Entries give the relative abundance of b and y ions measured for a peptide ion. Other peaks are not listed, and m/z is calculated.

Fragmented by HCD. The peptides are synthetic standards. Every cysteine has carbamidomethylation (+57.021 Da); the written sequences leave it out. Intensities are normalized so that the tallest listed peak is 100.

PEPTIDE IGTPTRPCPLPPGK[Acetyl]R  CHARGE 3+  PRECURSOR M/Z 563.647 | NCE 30
171.113 12 b2
175.119 3 y1
250.153 1 y4++
272.160 11 b3
298.679 32 y5++
442.226 3 b8++
490.753 5 b9++
499.299 28 y4
532.289 1 y9++
596.352 100 y5
660.864 4 y11++
709.390 66 y12++
759.914 15 y13++
788.425 55 y14++
806.488 4 y7
883.445 6 b8
980.498 4 b9
1063.572 1 y9
1093.582 6 b10

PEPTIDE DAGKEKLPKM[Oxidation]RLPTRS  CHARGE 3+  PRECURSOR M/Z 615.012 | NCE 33
106.050 27 y1
187.071 32 b2
244.093 14 b3
315.166 9 b6++
372.188 14 b4
460.251 14 y4
501.230 36 b5
502.787 9 y8++
551.313 41 y9++
573.336 9 y5
607.856 45 y10++
629.325 9 b6
671.903 73 y11++
736.424 100 y12++
742.409 14 b7
800.472 9 y13++
828.983 27 y14++

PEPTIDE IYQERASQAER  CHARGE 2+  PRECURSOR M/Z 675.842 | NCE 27
175.119 100 y1
277.155 13 b2
304.162 4 y2
375.199 10 y3
405.213 10 b3
409.217 78 y7++
503.257 3 y4
588.786 6 b10++
590.289 12 y5
619.300 5 y10++
661.326 41 y6
690.357 14 b5
976.485 12 b8
1047.522 15 b9
1176.564 91 b10

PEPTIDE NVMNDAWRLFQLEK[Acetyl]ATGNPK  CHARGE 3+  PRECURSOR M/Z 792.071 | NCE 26
147.113 4 y1
214.119 34 b2
244.166 16 y2
345.159 8 b3
358.208 3 y3
379.214 3 y7++
415.230 6 y4
494.227 4 b8++
500.277 2 y9++
516.278 13 y5
550.769 1 b9++
587.315 16 y6
688.332 6 b11++
744.874 1 b12++
757.420 17 y7
772.433 8 y13++
865.473 10 y14++
886.463 13 y8
894.448 1 b14++
900.991 15 y15++
958.505 11 y16++
999.547 12 y9
1015.526 47 y17++
1081.047 100 y18++
1100.531 4 b9
1127.605 7 y10
1247.599 5 b10
1274.674 2 y11
1375.658 3 b11
1617.784 1 b13

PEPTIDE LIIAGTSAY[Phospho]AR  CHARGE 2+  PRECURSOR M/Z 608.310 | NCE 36
175.119 16 y1
227.175 100 b2
246.156 4 y2
324.131 1 y5++
340.259 13 b3
374.655 1 y6++
411.297 3 b4
489.186 9 y3
560.223 16 y4
647.255 35 y5
748.303 23 y6
805.324 90 y7
876.361 93 y8
989.445 49 y9
1102.529 2 y10

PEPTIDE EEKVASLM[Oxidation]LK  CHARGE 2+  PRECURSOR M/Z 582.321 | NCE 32
147.113 16 y1
259.092 6 b2
260.197 14 y2
387.187 6 b3
407.232 12 y3
453.278 32 y8++
486.256 17 b4
517.799 6 y9++
520.316 8 y4
557.293 3 b5
607.348 33 y5
678.385 100 y6
757.409 2 b7
777.454 56 y7
905.549 13 y8

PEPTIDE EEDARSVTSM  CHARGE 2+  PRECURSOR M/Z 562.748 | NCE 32
150.058 88 y1
237.090 100 y2
259.092 8 b2
338.138 10 y3
601.258 4 b5
680.340 6 y6
688.290 5 b6
751.377 13 y7
787.358 20 b7
866.404 39 y8
888.406 31 b8
975.438 16 b9
995.446 5 y9